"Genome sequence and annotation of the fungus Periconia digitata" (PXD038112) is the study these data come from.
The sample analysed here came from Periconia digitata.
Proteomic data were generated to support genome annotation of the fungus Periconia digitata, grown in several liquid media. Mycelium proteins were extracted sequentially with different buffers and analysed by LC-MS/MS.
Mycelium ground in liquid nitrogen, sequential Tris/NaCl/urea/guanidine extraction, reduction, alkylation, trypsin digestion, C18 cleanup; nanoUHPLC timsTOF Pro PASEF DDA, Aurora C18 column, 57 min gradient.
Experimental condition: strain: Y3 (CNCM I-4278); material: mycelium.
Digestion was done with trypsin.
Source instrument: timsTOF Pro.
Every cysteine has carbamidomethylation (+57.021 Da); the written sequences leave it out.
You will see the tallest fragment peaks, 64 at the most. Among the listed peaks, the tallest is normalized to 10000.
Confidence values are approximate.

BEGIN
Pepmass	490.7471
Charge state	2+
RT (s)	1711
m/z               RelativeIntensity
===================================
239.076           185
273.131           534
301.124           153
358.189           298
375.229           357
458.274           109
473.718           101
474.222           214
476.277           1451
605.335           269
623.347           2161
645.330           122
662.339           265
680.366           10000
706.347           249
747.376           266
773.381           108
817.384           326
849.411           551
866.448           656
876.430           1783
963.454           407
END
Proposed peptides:
#1 NWGFTSLR, 0.99
Modifications: none | Chemical formula: C45H65N13O12 | Theoretical neutral mass: 979.4876 Da | Precursor error: -8.1 ppm | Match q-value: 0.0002
Assigned peaks: y(3) at 375.229 | y(4) at 476.277 | y(5) at 623.347 | y(6) at 680.366 | y(7) at 866.448 | b(2) at 301.124 | y(4)-H2O at 458.274 | y(5)-H2O at 605.335 | y(7)-NH3 at 849.411 | a(2) at 273.131